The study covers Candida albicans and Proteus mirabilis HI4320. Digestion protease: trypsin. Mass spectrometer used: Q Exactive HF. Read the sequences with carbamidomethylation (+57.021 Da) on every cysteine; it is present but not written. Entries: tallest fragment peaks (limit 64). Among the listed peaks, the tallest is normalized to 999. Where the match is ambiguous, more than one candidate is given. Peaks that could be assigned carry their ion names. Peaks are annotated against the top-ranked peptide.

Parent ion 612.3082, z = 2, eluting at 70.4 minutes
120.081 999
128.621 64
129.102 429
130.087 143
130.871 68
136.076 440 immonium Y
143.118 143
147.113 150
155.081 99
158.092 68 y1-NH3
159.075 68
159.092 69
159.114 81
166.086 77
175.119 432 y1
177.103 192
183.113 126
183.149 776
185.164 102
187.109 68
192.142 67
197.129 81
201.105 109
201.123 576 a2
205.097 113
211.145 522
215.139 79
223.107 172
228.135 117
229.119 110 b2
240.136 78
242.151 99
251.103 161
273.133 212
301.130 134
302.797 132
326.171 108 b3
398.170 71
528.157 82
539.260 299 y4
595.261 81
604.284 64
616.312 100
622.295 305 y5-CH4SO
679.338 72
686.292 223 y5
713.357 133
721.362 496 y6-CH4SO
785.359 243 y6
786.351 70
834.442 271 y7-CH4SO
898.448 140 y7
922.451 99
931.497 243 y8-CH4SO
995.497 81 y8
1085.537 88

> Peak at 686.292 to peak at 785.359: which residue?
Observed difference: 99.067. Matching residue: valine (V). Residue mass: 99.068.

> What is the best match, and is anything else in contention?
1. DLPLVM(+15.99)SNYR: firm

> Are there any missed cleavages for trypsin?
There are none.

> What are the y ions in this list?
y1, y4, y5, y6, y7 and y8.

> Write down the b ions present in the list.
b2 and b3.

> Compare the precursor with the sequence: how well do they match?
The expected m/z is 612.3081, making the error +0.2 ppm.